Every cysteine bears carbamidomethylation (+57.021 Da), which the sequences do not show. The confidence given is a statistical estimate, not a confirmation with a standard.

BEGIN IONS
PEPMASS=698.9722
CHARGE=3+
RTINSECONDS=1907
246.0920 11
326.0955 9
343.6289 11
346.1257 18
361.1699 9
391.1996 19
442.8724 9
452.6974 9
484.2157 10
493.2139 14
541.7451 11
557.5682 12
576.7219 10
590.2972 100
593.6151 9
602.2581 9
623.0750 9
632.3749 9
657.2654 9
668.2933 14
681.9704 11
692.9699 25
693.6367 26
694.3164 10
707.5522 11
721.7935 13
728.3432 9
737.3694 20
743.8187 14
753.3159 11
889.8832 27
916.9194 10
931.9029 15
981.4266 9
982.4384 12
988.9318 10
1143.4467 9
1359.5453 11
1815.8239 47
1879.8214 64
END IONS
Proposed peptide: TNTDDRYFTDEFQAM[+15.9949]PK [0.90]
PTMs: oxidation on M15 | Elemental formula: C90H131N23O33S | Precursor error: -2.5 ppm | Matched intensity: 56% | Backbone bonds with an ion: 7 of 16 | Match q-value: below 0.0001 | Stretches of unproven order: T1-N2, D4-F8, D10-E11, Q13-A14, M15-K17
Peak labels:
346.13 → TDE internal
391.20 → y3
541.75 → y9^2
590.30 → y5
692.97 → precursor-H2O^3
737.37 → y6
753.32 → b12^2
889.88 → y14^2
931.90 → y15-NH3^2
981.43 → y8
988.93 → y16-NH3^2
1815.82 → y15-CH4SO
1879.82 → y15

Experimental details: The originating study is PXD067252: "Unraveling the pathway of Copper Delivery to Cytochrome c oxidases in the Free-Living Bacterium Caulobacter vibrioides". The origin of the sample is Caulobacter vibrioides NA1000. The digestion used trypsin. Data were collected on timsTOF Pro.